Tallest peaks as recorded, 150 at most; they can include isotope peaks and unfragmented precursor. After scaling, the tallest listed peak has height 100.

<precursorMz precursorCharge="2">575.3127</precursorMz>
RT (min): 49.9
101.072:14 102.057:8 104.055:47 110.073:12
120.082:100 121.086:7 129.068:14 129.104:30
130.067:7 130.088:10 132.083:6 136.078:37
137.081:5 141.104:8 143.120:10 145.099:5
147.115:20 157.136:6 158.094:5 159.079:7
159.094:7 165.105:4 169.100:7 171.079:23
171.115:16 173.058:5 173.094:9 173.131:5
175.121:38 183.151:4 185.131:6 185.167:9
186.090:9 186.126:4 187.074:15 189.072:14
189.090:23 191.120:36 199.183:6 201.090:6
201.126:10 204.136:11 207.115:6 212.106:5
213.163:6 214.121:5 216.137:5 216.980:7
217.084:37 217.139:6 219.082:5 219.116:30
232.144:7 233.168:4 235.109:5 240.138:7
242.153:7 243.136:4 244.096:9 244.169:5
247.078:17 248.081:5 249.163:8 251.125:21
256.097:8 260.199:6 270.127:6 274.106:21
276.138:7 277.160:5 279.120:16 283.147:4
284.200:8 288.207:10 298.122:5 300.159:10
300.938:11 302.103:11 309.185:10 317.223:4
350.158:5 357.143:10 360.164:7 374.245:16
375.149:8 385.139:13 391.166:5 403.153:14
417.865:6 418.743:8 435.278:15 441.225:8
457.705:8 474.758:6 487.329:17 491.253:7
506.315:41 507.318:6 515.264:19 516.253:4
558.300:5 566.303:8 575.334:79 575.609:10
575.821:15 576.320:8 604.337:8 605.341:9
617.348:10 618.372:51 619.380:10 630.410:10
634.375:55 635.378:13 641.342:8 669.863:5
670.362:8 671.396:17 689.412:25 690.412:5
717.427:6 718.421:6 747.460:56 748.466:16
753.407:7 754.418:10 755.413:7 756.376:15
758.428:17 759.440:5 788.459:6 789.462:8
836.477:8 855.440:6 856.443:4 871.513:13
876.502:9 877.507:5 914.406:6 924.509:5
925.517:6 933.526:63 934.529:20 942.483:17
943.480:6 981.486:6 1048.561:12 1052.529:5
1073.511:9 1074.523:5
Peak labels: y1 at 175.121, y6 at 671.396, y7 at 758.428, y8 at 871.513, b2 at 279.120, y1-NH3 at 158.094, a2 at 251.125, Imm-M at 104.055, Imm-F at 120.082, Imm-F 13C at 121.086
Best match: MFLSPTLNAR (0.90)
Formula: C51H84N14O14S; Monoisotopic mass: 1148.6012 Da; Mass error: +8.4 ppm; Share of listed intensity explained: 15%; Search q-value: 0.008; Neutral mass: 1148.611 Da
Probably mixed in: MDLAIIDQTK/2 at m/z 574.31, with y1 at 147.115, b2 at 247.078, b3 at 360.164, y4 at 491.253, y5 at 604.337, y6 at 717.427, y7 at 788.459

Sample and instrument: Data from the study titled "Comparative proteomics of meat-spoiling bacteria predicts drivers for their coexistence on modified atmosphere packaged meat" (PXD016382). Conditions of this sample: material: bacterial cells; medium: meat simulation medium; time: exponential growth phase. Protein digestion was performed with trypsin. For these measurements the instrument was Q Exactive HF-X and fragmentation was done by HCD.